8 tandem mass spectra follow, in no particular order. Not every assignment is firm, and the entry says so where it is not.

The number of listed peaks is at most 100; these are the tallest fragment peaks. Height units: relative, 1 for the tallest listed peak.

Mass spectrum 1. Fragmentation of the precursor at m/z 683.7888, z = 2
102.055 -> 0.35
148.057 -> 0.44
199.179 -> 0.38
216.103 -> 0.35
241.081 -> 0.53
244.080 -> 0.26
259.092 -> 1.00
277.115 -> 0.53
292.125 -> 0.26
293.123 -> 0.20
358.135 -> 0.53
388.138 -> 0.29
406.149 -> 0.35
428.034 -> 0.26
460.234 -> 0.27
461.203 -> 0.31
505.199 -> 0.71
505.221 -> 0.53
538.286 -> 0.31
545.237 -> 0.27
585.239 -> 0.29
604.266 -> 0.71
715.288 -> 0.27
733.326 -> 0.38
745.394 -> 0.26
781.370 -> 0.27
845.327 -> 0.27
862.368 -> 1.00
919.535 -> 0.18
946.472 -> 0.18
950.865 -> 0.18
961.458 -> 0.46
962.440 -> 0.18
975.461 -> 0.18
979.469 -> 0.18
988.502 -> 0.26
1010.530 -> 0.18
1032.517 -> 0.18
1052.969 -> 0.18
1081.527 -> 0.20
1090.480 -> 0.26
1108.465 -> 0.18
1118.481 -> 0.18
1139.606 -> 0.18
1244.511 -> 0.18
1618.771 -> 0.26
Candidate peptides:
* (+57.02)-DANFVEEVEEE (weak)
* D(+57.02)ANFVEEVEEE (very weak)
Localization is not certain.
Assigned peaks for the first candidate: 102.06 is Imm-E, 148.06 is y(1), 216.10 is a(2), 259.09 is y(2)-18, 358.14 is b(3), 388.14 is y(3)-18, 406.15 is y(3), 505.20 is b(4), 505.22 is y(4), 604.27 is b(5), 733.33 is b(6), 845.33 is b(7)-17, 862.37 is b(7), 1090.48 is b(9)

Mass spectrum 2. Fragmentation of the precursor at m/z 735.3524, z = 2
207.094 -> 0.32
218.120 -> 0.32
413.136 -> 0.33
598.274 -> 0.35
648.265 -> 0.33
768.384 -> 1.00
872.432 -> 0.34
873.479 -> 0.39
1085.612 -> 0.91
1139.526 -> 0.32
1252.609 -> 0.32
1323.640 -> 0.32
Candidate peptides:
* HTMDIAVEAGNLAQ (strong)
PTMs: none
Backbone bonds with an ion: 5 of 13
Protein match: Transcription termination/antitermination protein NusA (nusA, P0AFF8)
Location: 303-316
Assigned peaks: 218.12 is y(2), 598.27 is b(5), 768.38 is b(7), 872.43 is y(9), 1139.53 is b(11), 1252.61 is b(12), 1323.64 is b(13)

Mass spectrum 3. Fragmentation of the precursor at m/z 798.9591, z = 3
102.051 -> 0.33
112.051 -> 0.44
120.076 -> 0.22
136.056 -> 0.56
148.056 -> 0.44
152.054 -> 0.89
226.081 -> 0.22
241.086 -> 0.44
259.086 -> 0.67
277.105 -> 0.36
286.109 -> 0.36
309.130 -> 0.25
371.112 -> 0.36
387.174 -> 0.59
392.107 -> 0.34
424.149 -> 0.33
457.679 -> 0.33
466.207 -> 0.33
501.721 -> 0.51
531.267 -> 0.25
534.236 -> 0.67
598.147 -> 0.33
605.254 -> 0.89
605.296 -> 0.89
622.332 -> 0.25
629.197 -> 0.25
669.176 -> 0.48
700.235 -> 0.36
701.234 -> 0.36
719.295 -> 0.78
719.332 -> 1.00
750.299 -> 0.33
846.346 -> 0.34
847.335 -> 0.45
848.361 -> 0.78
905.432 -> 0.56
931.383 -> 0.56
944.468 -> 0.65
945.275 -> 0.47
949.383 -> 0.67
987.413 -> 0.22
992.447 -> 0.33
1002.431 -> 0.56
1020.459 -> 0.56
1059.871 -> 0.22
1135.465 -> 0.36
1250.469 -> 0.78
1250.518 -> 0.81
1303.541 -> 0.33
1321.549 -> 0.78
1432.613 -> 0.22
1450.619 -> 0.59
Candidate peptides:
* RDDFANETADDAEAGDS(+79.97)EEEE (moderate)
* RDDFANET(+79.97)ADDAEAGDSEEEE (very weak)
Localization is not certain.
Protein match: Small ribosomal subunit protein bS6 (rpsF, P02358)
Location: 113-133
Assigned peaks for the first candidate: 277.11 is y(2), 466.21 is b(8)-18(2+), 501.72 is b(9)-18(2+), 534.24 is b(4), 847.34 is b(16)(2+), 848.36 is b(7), 931.38 is b(8)-18, 945.28 is y(8), 949.38 is b(8), 1002.43 is b(9)-18, 1059.87 is b(19)(2+), 1135.47 is b(10), 1250.47 is b(11), 1303.54 is b(12)-18, 1321.55 is b(12)

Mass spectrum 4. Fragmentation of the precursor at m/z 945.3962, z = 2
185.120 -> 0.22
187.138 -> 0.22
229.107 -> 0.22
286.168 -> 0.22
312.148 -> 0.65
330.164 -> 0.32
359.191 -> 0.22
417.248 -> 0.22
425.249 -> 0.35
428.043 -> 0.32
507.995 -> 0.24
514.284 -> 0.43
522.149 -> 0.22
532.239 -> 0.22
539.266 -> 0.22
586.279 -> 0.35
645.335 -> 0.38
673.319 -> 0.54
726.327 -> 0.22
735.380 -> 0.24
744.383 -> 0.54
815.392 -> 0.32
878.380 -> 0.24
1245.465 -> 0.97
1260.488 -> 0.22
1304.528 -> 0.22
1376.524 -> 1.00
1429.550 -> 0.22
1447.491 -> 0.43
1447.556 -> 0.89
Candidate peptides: unassigned

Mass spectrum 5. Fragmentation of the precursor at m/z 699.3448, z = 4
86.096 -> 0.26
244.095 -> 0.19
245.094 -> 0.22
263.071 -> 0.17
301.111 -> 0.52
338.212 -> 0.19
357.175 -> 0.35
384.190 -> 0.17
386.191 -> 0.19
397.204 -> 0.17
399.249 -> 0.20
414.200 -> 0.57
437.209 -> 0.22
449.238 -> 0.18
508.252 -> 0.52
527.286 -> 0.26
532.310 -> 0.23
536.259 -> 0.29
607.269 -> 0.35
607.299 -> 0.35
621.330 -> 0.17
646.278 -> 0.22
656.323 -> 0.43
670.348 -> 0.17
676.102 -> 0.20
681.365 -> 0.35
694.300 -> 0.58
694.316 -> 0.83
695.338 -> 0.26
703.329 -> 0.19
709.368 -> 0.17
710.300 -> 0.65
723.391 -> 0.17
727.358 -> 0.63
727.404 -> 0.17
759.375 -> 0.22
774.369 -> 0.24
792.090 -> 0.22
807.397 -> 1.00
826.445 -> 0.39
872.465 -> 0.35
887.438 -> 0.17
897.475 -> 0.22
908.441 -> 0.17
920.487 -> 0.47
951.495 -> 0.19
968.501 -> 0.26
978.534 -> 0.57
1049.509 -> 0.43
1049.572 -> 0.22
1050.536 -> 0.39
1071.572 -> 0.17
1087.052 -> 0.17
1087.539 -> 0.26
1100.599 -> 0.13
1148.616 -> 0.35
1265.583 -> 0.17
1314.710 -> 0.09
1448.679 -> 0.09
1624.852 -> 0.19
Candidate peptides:
* (+57.02)-DQIIEAVAAMSVM(+15.99)DVVELISAMEEK (weak)
* (+57.02)-DQIIEAVAAM(+15.99)SVMDVVELISAMEEK (very weak)
Localization is not certain.
Assigned peaks for the first candidate: 86.10 is Imm-L/I, 301.11 is b(2), 414.20 is b(3), 527.29 is b(4), 607.27 is y(5), 656.32 is b(5), 694.30 is y(6), 727.36 is b(6), 807.40 is y(7), 826.45 is b(7), 897.48 is b(8), 920.49 is y(8), 951.50 is b(9)-17, 968.50 is b(9), 1049.51 is y(9)

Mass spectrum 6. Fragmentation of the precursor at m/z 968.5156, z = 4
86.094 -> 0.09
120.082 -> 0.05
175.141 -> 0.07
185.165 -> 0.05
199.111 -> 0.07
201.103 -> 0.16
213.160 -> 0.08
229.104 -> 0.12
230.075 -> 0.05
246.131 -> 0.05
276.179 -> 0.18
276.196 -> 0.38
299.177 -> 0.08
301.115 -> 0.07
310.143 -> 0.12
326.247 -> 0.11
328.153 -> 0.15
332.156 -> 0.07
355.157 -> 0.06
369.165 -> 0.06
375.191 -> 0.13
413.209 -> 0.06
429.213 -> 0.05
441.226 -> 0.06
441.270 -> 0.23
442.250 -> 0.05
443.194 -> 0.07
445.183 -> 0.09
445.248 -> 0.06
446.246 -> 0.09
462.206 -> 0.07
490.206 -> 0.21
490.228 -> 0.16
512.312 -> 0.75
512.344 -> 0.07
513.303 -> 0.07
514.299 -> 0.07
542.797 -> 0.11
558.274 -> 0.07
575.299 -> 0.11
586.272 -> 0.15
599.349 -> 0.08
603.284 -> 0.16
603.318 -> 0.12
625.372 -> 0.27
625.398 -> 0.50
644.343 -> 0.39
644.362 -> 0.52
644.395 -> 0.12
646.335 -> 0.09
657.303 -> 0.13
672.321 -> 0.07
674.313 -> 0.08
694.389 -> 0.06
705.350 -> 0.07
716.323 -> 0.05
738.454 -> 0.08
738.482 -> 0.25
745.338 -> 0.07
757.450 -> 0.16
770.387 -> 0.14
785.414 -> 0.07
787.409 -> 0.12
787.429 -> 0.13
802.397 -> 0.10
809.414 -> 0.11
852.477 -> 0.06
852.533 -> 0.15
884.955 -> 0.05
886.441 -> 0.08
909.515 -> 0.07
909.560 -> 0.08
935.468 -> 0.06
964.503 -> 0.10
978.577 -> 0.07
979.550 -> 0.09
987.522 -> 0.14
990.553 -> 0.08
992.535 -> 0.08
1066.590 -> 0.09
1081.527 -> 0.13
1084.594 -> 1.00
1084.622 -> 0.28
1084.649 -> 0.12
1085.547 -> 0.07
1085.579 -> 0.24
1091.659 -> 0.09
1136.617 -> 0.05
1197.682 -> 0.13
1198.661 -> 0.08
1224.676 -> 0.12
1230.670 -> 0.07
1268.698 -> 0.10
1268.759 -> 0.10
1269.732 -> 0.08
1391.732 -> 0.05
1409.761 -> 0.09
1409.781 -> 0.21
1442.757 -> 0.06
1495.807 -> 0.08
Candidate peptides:
* (+28.03)-AIIDAILNGSLDNAETFTLPMFNLAIPTELPGVDTK(+28.03) (strong)
PTMs: dimethylation on the N-terminus and dimethylation on K36
Backbone bonds with an ion: 19 of 35
Protein match: Phosphoenolpyruvate carboxykinase (ATP) (pckA, Q8X733)
Location: 457-492
Assigned peaks: 86.09 is Imm-L/I, 120.08 is Imm-F, 175.14 is y(1), 185.17 is a(2), 213.16 is b(2), 276.20 is y(2), 301.12 is DNA internal, 326.25 is b(3), 328.15 is PTE internal, 441.27 is b(4), 512.31 is b(5), 542.80 is y(10)(2+), 599.35 is y(11)(2+), 625.40 is b(6), 644.36 is y(6), 738.48 is b(7), 757.45 is y(7), 852.53 is b(8), 978.58 is b(10)-18, 979.55 is b(10)-17, 987.52 is y(9), 992.54 is y(18)(2+), 1066.59 is y(10)-18, 1084.59 is y(10), 1091.66 is b(11)-18, 1197.68 is y(11), 1224.68 is b(12), 1268.70 is y(12), 1391.73 is b(14)-18, 1409.76 is b(14), 1495.81 is y(14)

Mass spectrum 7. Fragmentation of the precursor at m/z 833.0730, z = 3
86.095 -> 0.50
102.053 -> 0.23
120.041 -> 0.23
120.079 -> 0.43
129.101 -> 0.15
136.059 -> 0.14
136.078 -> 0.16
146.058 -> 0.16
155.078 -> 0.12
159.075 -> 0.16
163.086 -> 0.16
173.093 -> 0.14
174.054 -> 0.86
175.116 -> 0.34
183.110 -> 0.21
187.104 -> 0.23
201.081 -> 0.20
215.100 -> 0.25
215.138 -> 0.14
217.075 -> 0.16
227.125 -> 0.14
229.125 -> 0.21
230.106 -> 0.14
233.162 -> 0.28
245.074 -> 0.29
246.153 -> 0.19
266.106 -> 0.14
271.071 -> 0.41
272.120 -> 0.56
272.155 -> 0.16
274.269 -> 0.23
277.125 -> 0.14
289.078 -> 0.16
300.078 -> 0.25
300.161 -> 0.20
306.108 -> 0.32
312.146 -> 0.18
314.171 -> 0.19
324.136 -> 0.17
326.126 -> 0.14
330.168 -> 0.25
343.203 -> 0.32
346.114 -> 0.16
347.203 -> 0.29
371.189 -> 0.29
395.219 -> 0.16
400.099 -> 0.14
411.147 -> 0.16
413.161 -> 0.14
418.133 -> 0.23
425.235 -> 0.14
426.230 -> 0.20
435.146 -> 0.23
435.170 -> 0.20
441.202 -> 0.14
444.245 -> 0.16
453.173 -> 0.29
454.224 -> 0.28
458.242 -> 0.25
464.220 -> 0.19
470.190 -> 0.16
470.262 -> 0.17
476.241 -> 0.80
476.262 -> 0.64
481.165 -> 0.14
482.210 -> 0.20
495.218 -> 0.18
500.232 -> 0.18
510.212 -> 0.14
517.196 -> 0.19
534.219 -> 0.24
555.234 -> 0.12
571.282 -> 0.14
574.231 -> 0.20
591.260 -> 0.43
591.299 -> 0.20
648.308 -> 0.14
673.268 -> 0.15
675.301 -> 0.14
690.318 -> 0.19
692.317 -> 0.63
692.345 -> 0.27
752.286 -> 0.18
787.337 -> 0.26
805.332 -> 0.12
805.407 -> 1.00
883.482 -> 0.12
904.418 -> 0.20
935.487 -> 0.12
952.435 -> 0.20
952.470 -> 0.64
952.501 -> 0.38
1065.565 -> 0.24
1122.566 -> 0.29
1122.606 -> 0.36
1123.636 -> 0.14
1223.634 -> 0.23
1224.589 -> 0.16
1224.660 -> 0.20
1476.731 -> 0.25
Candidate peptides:
* W(+3.99)DEVGVDVVAEATGLFLTDETAR (strong)
PTMs: oxidation to kynurenine on W1
Backbone bonds with an ion: 16 of 22
Protein match: Glyceraldehyde-3-phosphate dehydrogenase A (gapA, P0A9B4)
Location: 85-107
Assigned peaks: 86.10 is Imm-L/I, 120.08 is Imm-F, 163.09 is a(1), 175.12 is y(1), 229.13 is y(2)-17, 246.15 is y(2), 306.11 is b(2), 314.17 is VDV internal, 347.20 is y(3), 371.19 is VGVD internal, 435.15 is b(3), 458.24 is y(4)-18, 476.24 is y(4), 534.22 is b(4), 675.30 is y(6)-17, 690.32 is b(6), 692.32 is y(6), 787.34 is b(7)-18, 805.33 is b(7), 805.41 is y(7), 904.42 is b(8), 952.47 is y(8), 1065.57 is y(9), 1122.57 is y(10), 1223.63 is y(11), 1476.73 is y(14)-18

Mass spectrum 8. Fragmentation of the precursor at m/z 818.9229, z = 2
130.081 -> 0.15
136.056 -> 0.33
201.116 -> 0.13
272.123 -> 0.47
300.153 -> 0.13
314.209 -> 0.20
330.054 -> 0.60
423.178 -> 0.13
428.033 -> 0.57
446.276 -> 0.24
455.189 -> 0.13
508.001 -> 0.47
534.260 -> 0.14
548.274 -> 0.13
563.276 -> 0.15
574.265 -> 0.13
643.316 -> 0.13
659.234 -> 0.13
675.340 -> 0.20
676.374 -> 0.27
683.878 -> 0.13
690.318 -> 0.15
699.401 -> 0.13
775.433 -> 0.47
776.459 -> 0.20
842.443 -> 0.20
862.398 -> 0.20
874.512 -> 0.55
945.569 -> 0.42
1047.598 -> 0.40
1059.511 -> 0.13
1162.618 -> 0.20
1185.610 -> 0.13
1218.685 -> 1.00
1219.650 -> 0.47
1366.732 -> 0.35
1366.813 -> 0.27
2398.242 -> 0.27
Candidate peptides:
* DGVFGDTAVVTEWLK (strong)
PTMs: none
Backbone bonds with an ion: 5 of 14
Protein match: Putative ABC transporter arginine-binding protein 2 (artI, P30859)
Location: 169-183
Assigned peaks: 272.12 is b(3), 446.28 is y(3), 676.37 is y(5), 775.43 is y(6), 862.40 is b(9), 874.51 is y(7)

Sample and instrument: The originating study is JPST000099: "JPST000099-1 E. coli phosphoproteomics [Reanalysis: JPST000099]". Sample: Escherichia coli. The digesting enzyme was trypsin. The peptides were measured on TripleTOF 5600.